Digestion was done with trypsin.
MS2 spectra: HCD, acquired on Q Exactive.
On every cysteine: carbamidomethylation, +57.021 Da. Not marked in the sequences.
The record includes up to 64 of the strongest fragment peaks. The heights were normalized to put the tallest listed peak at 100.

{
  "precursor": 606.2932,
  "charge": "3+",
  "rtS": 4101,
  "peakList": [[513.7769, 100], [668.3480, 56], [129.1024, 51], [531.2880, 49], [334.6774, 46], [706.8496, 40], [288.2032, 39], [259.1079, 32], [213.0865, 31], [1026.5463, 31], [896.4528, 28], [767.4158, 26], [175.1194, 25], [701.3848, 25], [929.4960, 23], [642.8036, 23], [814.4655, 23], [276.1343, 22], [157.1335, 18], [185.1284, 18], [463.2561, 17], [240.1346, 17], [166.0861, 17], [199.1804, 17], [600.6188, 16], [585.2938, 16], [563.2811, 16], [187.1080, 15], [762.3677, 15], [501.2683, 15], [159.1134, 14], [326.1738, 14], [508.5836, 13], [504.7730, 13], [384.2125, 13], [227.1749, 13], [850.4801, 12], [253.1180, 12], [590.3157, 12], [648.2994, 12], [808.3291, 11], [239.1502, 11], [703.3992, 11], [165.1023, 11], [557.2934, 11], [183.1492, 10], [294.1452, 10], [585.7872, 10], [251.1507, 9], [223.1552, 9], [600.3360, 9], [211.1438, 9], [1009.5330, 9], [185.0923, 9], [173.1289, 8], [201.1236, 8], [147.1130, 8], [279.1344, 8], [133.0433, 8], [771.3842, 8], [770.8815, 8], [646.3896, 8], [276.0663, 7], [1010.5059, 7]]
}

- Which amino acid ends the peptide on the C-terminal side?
  Arginine, written R.

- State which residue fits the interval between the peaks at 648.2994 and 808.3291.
  The gap comes to 160.0297. The residue that fits is cysteine (C) with carbamidomethylation, residue mass 160.0306.

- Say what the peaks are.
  {"133.0433": "C(cam) immonium", "175.1194": "y1", "259.1079": "b2-H2O", "288.2032": "y2", "334.6774": "y5^2+", "384.2125": "y6^2+", "531.2880": "y4", "563.2811": "y13^3+", "585.2938": "y9^2+", "600.6188": "parent-NH3^3+", "642.8036": "y10^2+", "648.2994": "b5", "668.3480": "y5", "706.8496": "y11^2+", "762.3677": "y12-NH3^2+", "767.4158": "y6", "770.8815": "y12^2+", "771.3842": "y12^2+ 13C", "808.3291": "b6", "896.4528": "y7"}

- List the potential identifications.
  {"(ac)-SFQKDCIEVHNELR": 0.99}